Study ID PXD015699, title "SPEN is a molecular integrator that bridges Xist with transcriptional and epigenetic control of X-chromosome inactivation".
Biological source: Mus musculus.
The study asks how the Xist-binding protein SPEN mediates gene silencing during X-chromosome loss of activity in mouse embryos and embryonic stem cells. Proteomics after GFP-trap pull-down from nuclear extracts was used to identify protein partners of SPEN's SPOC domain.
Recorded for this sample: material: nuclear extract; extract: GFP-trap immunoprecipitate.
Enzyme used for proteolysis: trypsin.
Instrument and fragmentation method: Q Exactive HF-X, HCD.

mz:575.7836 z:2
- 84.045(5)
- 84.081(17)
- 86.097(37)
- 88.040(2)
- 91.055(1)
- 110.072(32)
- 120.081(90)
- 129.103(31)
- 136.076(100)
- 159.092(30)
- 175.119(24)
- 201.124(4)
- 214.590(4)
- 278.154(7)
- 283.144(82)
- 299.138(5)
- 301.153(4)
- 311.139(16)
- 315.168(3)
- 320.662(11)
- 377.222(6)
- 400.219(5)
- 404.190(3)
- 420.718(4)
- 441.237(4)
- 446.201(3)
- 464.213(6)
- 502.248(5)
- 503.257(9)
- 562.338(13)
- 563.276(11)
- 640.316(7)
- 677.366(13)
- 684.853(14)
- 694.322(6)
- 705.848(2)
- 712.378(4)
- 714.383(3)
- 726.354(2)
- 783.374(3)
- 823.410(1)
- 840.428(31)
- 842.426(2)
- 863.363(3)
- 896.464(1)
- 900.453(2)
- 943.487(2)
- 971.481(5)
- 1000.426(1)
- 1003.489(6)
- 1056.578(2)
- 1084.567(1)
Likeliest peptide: FYYDGKVMK
Confidence: 99%
Formula: C55H79N11O14S; Monoisotopic mass: 1149.5529 Da; Error: -0.2 ppm; Protein: DNA topoisomerase 1 (Top1, Q04750); Location: 242-250; Protein's organism: Mus musculus
Marked peaks:
- 84.045(5) = ?
- 84.081(17) = imm(K-NH3)
- 86.097(37) = ?
- 88.040(2) = imm(D)
- 91.055(1) = ?
- 110.072(32) = ?
- 120.081(90) = imm(F)
- 129.103(31) = y1-H2O
- 136.076(100) = imm(Y)
- 159.092(30) = ?
- 175.119(24) = ?
- 201.124(4) = ?
- 214.590(4) = ?
- 278.154(7) = y2
- 283.144(82) = a2
- 299.138(5) = ?
- 301.153(4) = internal-DGK
- 311.139(16) = b2
- 315.168(3) = ?
- 320.662(11) = ?
- 377.222(6) = y3
- 400.219(5) = internal-DGKV
- 404.190(3) = ?
- 420.718(4) = y7(2+)
- 441.237(4) = ?
- 446.201(3) = ?
- 464.213(6) = internal-YDGK
- 502.248(5) = y8(2+)
- 503.257(9) = ?
- 562.338(13) = y5
- 563.276(11) = ?
- 640.316(7) = ?
- 677.366(13) = y6
- 684.853(14) = ?
- 694.322(6) = ?
- 705.848(2) = ?
- 712.378(4) = ?
- 714.383(3) = ?
- 726.354(2) = ?
- 783.374(3) = ?
- 823.410(1) = y7-NH3
- 840.428(31) = y7
- 842.426(2) = ?
- 863.363(3) = ?
- 896.464(1) = ?
- 900.453(2) = ?
- 943.487(2) = ?
- 971.481(5) = ?
- 1000.426(1) = ?
- 1003.489(6) = y8
- 1056.578(2) = ?
- 1084.567(1) = ?